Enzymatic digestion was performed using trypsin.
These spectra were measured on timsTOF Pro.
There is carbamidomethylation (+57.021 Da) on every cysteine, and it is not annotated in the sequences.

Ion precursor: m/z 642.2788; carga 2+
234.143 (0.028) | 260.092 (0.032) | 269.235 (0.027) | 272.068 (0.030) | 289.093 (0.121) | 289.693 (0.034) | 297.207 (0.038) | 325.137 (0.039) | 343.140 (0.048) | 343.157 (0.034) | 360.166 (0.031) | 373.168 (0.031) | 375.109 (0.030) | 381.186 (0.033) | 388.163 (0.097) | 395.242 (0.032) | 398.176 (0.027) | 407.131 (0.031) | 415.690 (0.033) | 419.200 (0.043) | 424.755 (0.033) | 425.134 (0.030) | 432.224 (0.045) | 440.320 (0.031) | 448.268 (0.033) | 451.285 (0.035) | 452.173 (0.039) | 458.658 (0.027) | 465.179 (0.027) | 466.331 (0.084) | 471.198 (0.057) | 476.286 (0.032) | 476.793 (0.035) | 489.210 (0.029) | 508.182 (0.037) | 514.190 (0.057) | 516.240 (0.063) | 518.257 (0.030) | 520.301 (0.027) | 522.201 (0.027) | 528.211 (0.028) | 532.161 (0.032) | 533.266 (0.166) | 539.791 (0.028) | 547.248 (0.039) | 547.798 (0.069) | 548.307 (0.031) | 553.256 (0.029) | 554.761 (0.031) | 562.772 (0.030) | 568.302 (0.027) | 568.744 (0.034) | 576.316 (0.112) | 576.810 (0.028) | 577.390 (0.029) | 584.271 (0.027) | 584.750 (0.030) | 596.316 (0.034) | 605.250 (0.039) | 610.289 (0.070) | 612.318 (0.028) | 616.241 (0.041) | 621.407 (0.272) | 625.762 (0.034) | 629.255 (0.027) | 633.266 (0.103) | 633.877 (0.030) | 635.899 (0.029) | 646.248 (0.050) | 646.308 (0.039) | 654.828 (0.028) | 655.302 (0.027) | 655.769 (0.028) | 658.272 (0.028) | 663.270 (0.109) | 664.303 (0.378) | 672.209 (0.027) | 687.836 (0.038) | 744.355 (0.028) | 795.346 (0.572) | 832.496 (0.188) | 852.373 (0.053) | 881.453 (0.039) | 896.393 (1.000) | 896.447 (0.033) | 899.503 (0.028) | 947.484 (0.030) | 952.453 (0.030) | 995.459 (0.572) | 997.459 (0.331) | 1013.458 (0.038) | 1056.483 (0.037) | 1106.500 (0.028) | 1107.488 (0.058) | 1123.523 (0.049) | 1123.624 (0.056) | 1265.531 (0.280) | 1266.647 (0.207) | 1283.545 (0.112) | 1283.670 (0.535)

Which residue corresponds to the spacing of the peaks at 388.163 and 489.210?
For a gap of 101.047, the match is threonine (T), with residue mass 101.048.

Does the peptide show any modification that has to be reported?
No, there is none to report.

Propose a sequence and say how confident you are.
1. CQVTMMTQER (99%)

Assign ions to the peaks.
432.224 (y3), 533.266 (y4), 664.303 (y5), 795.346 (y6), 398.176 (y6++), 896.393 (y7), 995.459 (y8), 1123.523 (y9), 289.093 (b2), 388.163 (b3), 489.210 (b4), 516.240 (y4-NH3), 1106.500 (y9-NH3), 553.256 (y9-H2O++), 272.068 (b2-NH3), 471.198 (b4-H2O), 360.166 (a3), 633.266 (precursor-H2O++), 1283.545 (precursor), 465.179 (internal-TMMT)

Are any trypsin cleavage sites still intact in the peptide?
None were missed.

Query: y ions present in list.
y3, y4, y5, y6, y7, y8 and y9.